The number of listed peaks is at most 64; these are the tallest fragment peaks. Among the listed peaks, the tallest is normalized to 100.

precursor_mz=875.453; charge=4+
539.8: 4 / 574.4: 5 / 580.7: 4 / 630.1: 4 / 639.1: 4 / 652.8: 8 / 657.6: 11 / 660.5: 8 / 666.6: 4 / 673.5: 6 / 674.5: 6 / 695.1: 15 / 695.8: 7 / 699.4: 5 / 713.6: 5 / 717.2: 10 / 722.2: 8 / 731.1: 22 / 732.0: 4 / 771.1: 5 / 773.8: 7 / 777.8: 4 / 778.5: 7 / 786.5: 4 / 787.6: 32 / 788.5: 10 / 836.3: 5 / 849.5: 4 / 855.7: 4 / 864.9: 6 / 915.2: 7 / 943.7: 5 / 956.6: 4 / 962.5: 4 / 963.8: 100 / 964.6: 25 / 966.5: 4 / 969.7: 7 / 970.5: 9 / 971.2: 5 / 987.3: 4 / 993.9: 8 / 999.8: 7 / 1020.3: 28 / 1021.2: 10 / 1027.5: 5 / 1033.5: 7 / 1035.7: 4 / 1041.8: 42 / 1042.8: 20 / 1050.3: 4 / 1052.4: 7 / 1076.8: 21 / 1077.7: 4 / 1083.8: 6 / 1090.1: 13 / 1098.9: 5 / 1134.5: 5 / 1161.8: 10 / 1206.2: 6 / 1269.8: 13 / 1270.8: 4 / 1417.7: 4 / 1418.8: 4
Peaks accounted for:
mz,ion
574.4,y6
673.5,y7 +V
786.5,y8 +I
956.6,y10 +GI
963.8,y20^2
1020.3,y21^2 +I
1076.8,y22^2 +I
1161.8,y24^2 +GL
731.1,b13^2
787.6,b14^2 +I
1090.1,b32^3
1269.8,y13 or y26^2
Candidate: RSEEEKTTESGLIIPGSASEKPSEGIIVAVGN[Deamidated]GR
Confidence: 90%
Mods: deamidation on N32; Molecular formula: C147H248N42O56; Monoisotopic mass: 3497.7849 Da; Share of listed intensity explained: 40%; Bonds covered: 9 of 33; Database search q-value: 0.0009; Measured neutral mass: 3497.783 Da; Order not shown by the fragments: R1-S10, G11-L12, P15-E24, G25-I26, A29-N32, G33-R34

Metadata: Species listed for the study: Bathymodiolus thermophilus and Bathymodiolus azoricus. Recorded for this sample: material: gill tissue. Digestion protease: trypsin. Fragments were measured at unit resolution, so match them within 0.5 m/z.